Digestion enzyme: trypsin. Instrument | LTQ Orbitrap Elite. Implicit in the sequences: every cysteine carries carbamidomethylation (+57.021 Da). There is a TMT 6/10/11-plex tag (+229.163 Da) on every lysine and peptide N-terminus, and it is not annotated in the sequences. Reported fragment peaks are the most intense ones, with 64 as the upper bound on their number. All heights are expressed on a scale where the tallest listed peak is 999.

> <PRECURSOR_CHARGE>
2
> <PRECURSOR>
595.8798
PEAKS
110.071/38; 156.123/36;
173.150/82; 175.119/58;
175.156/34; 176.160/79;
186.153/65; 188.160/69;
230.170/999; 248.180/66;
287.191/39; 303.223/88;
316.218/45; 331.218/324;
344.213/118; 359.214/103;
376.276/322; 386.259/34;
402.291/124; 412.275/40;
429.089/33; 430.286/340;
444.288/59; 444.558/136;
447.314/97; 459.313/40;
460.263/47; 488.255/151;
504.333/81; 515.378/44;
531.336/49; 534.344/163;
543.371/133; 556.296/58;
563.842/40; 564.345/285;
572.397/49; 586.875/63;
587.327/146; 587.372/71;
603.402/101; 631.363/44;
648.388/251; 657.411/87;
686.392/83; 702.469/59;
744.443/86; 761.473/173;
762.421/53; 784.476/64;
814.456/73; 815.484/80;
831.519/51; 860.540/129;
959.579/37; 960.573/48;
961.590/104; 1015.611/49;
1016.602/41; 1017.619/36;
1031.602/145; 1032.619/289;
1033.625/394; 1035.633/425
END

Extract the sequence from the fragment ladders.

Taking the precursor at m/z 595.8798 with its charge of 2+, we get a neutral mass of 1189.745 Da.

y ladder (C-terminus first), start = water + proton (19.018):
y1 376.276: +357.258 = K(+229.16)
y2 447.314: +71.038 = A
y3 534.344: +87.030 = S
y4 648.388: +114.044 = N
y5 761.473: +113.085 = L/I
y6 860.540: +99.067 = V
From the last y ion to the intact peptide (MH+): 330.21 = T with the terminal +229.16

b-ion ladder, read starting at the N-terminus, from a single proton (1.007):
b1 331.218: +330.211 = T with the terminal +229.16
b2 430.286: +99.068 = V
b3 543.371: +113.085 = L/I
b4 657.411: +114.040 = N
b5 744.443: +87.032 = S
b6 815.484: +71.041 = A
From the final b ion to the whole peptide (MH+ minus water): 357.26 = K(+229.16)

Result: TVINSAK, 1189.744 Da (calculated). Caveat: nothing in these steps tells L from I.

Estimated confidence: very strong, 99%
Labelled peaks: intact tag 230.170, b2 430.286, b1 331.218, y1 376.276, y4 648.388, y5 761.473, y3 534.344, b3 543.371, y6 860.540, a2 402.291, y2 447.314, a1 303.223, b4 657.411, b5 744.443, b6 815.484, prec-NH3++ 587.372, prec-H2O++ 586.875, a3 515.378, y4-NH3 631.363, b2-H2O 412.275